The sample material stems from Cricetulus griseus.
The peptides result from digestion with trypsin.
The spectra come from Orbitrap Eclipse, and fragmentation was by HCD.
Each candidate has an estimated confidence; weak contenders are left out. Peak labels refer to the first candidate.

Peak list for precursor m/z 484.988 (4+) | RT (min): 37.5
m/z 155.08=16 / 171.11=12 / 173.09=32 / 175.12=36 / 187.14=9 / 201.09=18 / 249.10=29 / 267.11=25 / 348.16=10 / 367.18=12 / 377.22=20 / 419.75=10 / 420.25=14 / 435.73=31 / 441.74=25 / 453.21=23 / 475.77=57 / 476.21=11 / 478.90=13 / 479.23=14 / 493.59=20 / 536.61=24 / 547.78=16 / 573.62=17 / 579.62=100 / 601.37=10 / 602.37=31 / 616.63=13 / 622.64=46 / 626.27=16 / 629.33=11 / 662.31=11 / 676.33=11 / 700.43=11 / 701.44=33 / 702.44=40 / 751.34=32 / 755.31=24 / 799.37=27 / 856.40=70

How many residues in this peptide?
Peptide length = 16 residues.

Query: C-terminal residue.
R, arginine.

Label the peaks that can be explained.
175.12  y1 +R
377.22  y6²⁺
441.74  y7²⁺ +E
547.78  y9²⁺ +PD
493.59  y12³⁺ +ERV
536.61  y13³⁺ +E
579.62  y14³⁺ +E
622.64  y15³⁺ +E
201.09  b2 +AE
173.09  a2

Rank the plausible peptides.
AEEEERVPDEERPPVR
ID confidence: 0.99

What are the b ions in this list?
b2.

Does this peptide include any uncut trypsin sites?
After R6; 1 in total.

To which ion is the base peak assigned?
Peak m/z 579.62 -> y14³⁺: the last 14 residues (EEERVPDEERPPVR), charge 3+.

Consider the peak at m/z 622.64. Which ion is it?
At m/z 622.64: y15³⁺, corresponding to the last 15 residues (EEEERVPDEERPPVR), charge 3+.